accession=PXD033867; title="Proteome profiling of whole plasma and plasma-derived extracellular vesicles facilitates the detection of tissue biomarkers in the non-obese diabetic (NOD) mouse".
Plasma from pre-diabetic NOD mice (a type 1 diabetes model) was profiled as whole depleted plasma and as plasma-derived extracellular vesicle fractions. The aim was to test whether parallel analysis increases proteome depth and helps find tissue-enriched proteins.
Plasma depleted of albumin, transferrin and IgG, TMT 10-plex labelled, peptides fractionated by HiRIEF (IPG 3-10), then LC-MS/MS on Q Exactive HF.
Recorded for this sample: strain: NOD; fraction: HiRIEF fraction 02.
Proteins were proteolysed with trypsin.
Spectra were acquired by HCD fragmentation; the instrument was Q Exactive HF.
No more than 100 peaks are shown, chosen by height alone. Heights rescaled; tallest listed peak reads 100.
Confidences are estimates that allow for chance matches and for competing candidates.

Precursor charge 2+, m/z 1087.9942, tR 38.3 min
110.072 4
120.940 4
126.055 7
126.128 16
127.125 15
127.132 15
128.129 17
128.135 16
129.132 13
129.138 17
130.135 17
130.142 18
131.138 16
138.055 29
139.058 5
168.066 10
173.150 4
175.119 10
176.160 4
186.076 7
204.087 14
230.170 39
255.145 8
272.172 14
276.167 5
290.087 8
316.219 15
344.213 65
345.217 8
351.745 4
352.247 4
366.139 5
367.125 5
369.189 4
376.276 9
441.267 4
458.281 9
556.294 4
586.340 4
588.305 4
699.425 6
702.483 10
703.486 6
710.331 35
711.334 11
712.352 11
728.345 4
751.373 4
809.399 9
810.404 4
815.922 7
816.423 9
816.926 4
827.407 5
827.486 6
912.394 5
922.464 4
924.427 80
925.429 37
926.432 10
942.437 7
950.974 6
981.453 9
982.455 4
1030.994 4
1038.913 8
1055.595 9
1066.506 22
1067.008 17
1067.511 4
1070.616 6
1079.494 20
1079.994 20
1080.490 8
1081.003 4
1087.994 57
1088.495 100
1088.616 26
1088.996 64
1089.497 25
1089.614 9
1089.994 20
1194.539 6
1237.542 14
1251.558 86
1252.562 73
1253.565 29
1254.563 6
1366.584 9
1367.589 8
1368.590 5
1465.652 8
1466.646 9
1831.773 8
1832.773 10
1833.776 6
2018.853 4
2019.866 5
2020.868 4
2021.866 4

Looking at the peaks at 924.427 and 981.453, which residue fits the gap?
Delta = 57.026; match: glycine (G) (residue mass 57.021).

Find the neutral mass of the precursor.
2173.974 Da, from (m/z − 1.00728) × 2.

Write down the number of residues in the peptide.
Number of residues: 17.

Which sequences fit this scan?
* (tmt)-NPDGDVN(-nh3)GPWC(cam)YTTNPR 0.90

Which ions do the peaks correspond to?
175.119: y1, 272.172: y2, 588.305: y5, 751.373: y6, 1194.539: y9, 1251.558: y10, 1831.773: y16, 344.213: b1, 441.267: b2, 556.294: b3, 728.345: b5, 827.407: b6, 924.427: b7, 981.453: b8, 255.145: y2-NH3, 369.189: y3-NH3, 710.331: b5-H2O, 809.399: b6-H2O, 316.219: a1, 1087.994: p²⁺, 230.170: whole tag, 126.128: reporter ion, 127.125: reporter ion, 127.132: reporter ion, 128.129: reporter ion, 128.135: reporter ion, 129.132: reporter ion, 129.138: reporter ion, 130.135: reporter ion, 130.142: reporter ion, 131.138: reporter ion, 345.217: b1 13C, 711.334: b5-H2O 13C, 810.404: b6-H2O 13C, 925.429: b7 13C, 926.432: b7 13C2, 982.455: b8 13C, 1088.495: p²⁺ 13C, 1088.996: p²⁺ 13C2, 1089.497: p²⁺ 13C3, 1252.562: y10 13C, 1253.565: y10 13C2, 1254.563: y10 13C3, 1832.773: y16 13C, 1833.776: y16 13C2

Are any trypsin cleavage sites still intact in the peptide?
No missed cleavages.